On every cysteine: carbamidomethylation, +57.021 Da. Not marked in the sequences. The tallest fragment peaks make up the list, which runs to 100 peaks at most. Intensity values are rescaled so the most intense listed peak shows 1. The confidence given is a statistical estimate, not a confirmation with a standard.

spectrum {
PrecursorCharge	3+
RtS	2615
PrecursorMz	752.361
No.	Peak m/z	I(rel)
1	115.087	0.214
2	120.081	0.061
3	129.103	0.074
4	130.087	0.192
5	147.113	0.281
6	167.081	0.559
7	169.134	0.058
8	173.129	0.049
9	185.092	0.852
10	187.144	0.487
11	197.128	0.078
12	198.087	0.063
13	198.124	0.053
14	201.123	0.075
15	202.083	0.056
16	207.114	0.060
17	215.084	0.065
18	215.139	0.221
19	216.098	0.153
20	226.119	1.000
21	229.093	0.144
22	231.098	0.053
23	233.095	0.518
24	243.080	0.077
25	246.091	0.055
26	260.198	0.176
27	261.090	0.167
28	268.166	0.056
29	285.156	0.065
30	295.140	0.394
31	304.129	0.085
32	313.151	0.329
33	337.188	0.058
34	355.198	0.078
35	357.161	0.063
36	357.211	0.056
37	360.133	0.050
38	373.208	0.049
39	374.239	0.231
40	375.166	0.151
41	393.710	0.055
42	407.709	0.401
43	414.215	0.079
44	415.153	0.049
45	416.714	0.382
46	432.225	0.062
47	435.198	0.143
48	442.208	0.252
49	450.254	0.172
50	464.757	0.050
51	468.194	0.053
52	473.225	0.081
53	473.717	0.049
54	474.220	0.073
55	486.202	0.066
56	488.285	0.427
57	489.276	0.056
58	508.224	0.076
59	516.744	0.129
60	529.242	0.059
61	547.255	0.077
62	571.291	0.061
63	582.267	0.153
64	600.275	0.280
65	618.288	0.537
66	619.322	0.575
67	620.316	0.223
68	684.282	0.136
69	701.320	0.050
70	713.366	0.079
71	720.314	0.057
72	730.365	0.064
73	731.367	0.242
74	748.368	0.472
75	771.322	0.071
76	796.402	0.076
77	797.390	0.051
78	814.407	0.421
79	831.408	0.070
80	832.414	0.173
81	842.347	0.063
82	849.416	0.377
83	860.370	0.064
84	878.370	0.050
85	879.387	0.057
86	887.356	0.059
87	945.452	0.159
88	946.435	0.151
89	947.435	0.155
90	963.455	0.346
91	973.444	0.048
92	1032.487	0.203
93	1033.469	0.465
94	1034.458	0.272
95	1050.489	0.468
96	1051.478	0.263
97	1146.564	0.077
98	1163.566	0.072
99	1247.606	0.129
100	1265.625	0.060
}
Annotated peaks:
y1 +K	147.113
y2 +I	260.198
y3 +N	374.239
y4 +N	488.285
y5 +M	619.322
y6 +E	748.368
y7 +T	849.416
y8 +N	963.455
y9 +S	1050.489
y10 +L	1163.566
b2 +EM	261.090
b4 +PQ	486.202
b8	878.370
y1-H2O	129.103
y1-NH3	130.087
y3-NH3	357.211
y6-H2O	730.365
y7-H2O	831.408
y8-H2O	945.452
y8-NH3	946.435
y8-H2O++	473.225
y8-NH3++	473.717
y9-H2O	1032.487
y9-NH3	1033.469
y9-H2O++	516.744
y11-NH3	1247.606
b2-H2O	243.080
b4-H2O	468.194
b8-H2O	860.370
b9-H2O	973.444
a2	233.095
internal PQS-H2O	295.140
internal PQS	313.151
internal MPQ	357.161
internal MNN	360.133
internal SAIT	373.208
internal PQSFS	547.255
internal PQSFSA	618.288
imm F	120.081
y8-NH3 iso1	947.435
What it could be:
1. EMPQSFSAITLSNTEMNNIK | firm
PTMs: none | Matched intensity: 45% | Protein match: Aprataxin and PNK-like factor (APLF, Q8IW19) | Residues: 269-288 | Order taken from the database: E1-M2, P3-Q4, S5-A8, I9-T10

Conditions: Source organism: Homo sapiens. Peptides were generated by digestion with trypsin. The peptide ions were fragmented by HCD.